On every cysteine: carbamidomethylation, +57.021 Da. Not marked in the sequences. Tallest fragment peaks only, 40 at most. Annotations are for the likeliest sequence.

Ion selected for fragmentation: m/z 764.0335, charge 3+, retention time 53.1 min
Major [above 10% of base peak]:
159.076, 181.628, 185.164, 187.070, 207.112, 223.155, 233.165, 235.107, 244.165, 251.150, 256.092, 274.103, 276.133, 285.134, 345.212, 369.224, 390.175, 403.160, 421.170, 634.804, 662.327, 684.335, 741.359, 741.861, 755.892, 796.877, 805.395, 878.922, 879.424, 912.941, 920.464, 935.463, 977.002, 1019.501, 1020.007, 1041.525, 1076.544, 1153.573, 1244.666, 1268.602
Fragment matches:
244.165 → y2
345.212 → y3
1153.573 → y10
1268.602 → y11
634.804 → y11(2+)
684.335 → y12(2+)
741.359 → y13(2+)
805.395 → y14(2+)
878.922 → y15(2+)
935.463 → y16(2+)
187.070 → b2
274.103 → b3
421.170 → b4
796.877 → y14-NH3(2+)
256.092 → b3-H2O
403.160 → b4-H2O
159.076 → a2
207.112 → internal SF-CO
235.107 → internal SF
276.133 → internal FQ
390.175 → internal FQN
741.861 → y13(2+) M+1
879.424 → y15(2+) M+1
Potential peptides:
- DASFLFQNVN(deam)GNCHNLITPK [near certain]
Formula: C100H152N28O32S
Monoisotopic mass: 2289.0848 Da
Intensity explained: 52%
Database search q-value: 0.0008
Measured neutral mass: 2289.079 Da
Order not shown by the fragments: D1-A2, G11-I17, P19-K20

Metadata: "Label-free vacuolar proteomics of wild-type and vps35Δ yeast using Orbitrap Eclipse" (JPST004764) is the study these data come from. The analysed material came from Saccharomyces cerevisiae. The sample: strain: BY4741; material: isolated vacuoles; genotype: vps35 deletion; time: stationary phase. Peptides were generated by digestion with trypsin. Fragment spectra were generated by HCD and measured on Orbitrap Eclipse.